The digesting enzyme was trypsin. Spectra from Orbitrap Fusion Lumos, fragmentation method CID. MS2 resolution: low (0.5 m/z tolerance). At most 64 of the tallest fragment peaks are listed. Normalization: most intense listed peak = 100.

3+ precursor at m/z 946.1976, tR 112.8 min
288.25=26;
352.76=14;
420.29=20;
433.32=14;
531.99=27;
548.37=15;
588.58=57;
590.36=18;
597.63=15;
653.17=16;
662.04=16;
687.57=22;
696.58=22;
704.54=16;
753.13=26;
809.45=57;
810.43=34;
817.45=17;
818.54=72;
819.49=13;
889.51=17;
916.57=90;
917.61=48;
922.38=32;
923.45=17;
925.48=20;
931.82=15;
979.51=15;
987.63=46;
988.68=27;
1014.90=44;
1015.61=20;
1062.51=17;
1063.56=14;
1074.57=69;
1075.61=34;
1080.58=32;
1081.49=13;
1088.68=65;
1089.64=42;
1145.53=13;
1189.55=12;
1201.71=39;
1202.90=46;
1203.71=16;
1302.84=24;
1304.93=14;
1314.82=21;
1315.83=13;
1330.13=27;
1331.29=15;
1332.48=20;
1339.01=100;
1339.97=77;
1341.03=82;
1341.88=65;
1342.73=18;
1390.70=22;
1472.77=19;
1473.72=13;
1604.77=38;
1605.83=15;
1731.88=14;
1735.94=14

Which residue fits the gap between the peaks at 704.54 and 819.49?
Measured gap 114.95 versus residue mass 115.03: a match to aspartate (D).

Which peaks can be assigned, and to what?
916.57 -> y5+, 818.54 -> b12++, 1088.68 -> y7+, 809.45 -> b4+, 917.61 -> y5+ iso1, 1202.90 -> y19++, 987.63 -> y6+, 1014.90 -> y16++, 1089.64 -> y7+ iso1, 1201.71 -> y8+, 810.43 -> b4+ iso1, 1080.58 -> b7+, 922.38 -> b5+, 988.68 -> y6+ iso1, 753.13 -> b11-H2O++, 687.57 -> y3-NH3+, 696.58 -> b10-H2O++, 1314.82 -> y9+, 925.48 -> b14++, 1062.51 -> b7-H2O+, 923.45 -> b5+ iso1, 662.04 -> b9++, 704.54 -> y3+, 979.51 -> b6+, 548.37 -> y2+, 433.32 -> b1+, 352.76 -> y3++, 1315.83 -> y9+ iso1, 1145.53 -> b18++, 1081.49 -> b7+ iso1, 819.49 -> y4+

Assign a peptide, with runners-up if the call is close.
(tmtpro)-QTC(cam)DLGTLESLLLTAPDRPK(tmtpro)
Reliability: 99%

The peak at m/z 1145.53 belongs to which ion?
The ion b18++ gives the peak at m/z 1145.53; it corresponds to the first 18 residues (QTCDLGTLESLLLTAPDR), charge 2+.

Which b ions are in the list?
b1, b4, b5, b6, b7, b9, b12, b14 and b18.

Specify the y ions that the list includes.
y2, y3, y4, y5, y6, y7, y8, y9, y16 and y19.